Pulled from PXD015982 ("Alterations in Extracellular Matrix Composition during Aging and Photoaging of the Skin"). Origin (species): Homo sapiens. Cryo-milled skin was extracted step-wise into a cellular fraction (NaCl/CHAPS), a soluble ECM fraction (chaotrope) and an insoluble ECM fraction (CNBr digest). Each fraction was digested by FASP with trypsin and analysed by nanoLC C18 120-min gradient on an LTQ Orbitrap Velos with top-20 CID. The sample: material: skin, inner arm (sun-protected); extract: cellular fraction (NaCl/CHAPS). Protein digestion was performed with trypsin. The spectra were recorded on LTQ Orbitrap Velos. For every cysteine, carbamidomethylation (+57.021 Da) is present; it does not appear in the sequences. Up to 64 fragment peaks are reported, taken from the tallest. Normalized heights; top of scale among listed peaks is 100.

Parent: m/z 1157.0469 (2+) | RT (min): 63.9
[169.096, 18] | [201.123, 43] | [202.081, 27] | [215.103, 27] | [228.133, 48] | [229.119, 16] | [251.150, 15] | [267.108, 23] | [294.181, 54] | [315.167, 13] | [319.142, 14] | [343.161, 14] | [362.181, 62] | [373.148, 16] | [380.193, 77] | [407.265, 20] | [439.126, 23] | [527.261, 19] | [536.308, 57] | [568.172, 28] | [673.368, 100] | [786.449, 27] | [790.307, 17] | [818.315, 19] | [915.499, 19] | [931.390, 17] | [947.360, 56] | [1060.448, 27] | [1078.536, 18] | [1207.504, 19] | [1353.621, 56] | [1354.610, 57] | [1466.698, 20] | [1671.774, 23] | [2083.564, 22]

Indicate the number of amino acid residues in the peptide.
19 residues in total.

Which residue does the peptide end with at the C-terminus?
Lysine, K.

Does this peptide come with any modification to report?
Nope.

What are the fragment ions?
294.181 → y2
407.265 → y3
536.308 → y4
673.368 → y5
786.449 → y6
915.499 → y7
1353.621 → y10
1466.698 → y11
215.103 → b2
315.167 → internal LNS
319.142 → internal NGF
343.161 → internal DLN
362.181 → internal ELH-H2O
373.148 → internal NSNG
380.193 → internal ELH
439.126 → internal CDY
527.261 → internal HELF
568.172 → internal CDYE

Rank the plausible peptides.
VDLNSNGFICDYELHELFK
Confidence: 99%

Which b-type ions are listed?
b2.